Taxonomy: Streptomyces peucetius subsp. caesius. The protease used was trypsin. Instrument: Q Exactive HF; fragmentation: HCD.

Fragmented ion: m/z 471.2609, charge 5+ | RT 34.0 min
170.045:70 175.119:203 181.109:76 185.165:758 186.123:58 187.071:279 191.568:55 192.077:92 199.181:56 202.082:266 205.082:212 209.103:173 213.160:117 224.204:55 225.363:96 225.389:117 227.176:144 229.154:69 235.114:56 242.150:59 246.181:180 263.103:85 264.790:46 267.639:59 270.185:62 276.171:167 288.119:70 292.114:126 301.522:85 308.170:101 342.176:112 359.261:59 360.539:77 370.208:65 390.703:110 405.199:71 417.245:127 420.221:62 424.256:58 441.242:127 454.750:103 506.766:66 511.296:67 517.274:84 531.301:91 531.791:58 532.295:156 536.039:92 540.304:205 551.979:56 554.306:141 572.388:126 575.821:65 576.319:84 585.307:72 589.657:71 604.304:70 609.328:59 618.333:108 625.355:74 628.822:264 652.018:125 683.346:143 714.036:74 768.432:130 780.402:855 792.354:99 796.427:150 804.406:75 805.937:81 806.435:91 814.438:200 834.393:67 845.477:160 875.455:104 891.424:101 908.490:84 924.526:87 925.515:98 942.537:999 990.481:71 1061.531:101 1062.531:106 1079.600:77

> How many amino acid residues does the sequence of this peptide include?
Residues: 23.

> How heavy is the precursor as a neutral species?
2351.268 Da [(m/z − 1.00728) × 5].

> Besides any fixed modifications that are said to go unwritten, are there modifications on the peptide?
No modification to report.

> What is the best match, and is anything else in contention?
IVGETGGKDFVVAHPSADRGVLK, very high

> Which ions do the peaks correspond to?
185.17 -> a2, 213.16 -> b2, 270.19 -> b3, 288.12 -> internal GET, 308.17 -> internal VAH, 359.26 -> y3, 360.54 -> y10³⁺, 417.25 -> y12³⁺, 420.22 -> b9-H2O²⁺, 531.30 -> y10-H2O²⁺, 531.79 -> y10-NH3²⁺, 540.30 -> y10²⁺, 572.39 -> y5, 575.82 -> y11²⁺, 576.32 -> y11²⁺+i, 618.33 -> y18³⁺, 625.36 -> y12²⁺, 628.82 -> b13-NH3²⁺, 652.02 -> y19³⁺, 714.04 -> y21³⁺, 805.94 -> y15²⁺, 806.44 -> y15²⁺+i, 845.48 -> y8, 924.53 -> y9-H2O, 925.52 -> y9-NH3, 942.54 -> y9, 1079.60 -> y10

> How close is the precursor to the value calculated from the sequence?
+3.6 ppm, based on a calculated m/z of 471.2592.